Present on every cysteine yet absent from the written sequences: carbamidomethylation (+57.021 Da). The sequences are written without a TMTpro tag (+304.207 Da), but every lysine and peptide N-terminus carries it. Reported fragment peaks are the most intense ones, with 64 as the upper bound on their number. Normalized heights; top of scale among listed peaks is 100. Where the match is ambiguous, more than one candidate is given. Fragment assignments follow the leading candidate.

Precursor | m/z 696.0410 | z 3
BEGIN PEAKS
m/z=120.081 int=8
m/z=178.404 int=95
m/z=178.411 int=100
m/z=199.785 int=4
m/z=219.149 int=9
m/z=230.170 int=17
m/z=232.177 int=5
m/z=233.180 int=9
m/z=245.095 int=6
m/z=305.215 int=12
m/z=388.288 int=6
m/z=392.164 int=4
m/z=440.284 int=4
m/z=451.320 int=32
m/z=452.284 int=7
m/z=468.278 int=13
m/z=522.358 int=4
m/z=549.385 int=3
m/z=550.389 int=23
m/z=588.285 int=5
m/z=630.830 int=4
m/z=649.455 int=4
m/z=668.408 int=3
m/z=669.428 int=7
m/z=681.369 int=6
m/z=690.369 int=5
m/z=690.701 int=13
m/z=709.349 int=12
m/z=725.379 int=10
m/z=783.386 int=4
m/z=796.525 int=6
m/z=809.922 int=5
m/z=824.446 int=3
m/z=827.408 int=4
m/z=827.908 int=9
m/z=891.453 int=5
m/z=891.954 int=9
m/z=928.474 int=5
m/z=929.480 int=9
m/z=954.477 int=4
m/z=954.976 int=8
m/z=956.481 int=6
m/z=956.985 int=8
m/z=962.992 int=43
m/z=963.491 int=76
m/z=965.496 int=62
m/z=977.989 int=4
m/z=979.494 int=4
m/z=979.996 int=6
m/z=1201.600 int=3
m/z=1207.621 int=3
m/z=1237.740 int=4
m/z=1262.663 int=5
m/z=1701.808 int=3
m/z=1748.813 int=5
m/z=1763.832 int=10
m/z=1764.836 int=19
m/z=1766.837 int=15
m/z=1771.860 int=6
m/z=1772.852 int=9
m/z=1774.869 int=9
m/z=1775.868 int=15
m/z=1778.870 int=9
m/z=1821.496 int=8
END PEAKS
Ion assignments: y1 451.320; y2 522.358; y3 669.428; y8 1262.663; y9 2+ 681.369; y11 2+ 809.922; b1 468.278; b3 725.379; b4 824.446; a1 440.284; p-NH3 3+ 690.369; imm(F) 120.081; cleaved tag 305.215
ID: YQEVTNNLEFAK with a sodium ion in place of a proton (+21.982 Da); the site is not settled
ID confidence: low
Neutral mass: 2085.101 Da

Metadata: This sample is of Homo sapiens origin. The protease used was trypsin. Instrument and fragmentation method: Orbitrap Fusion Lumos, HCD.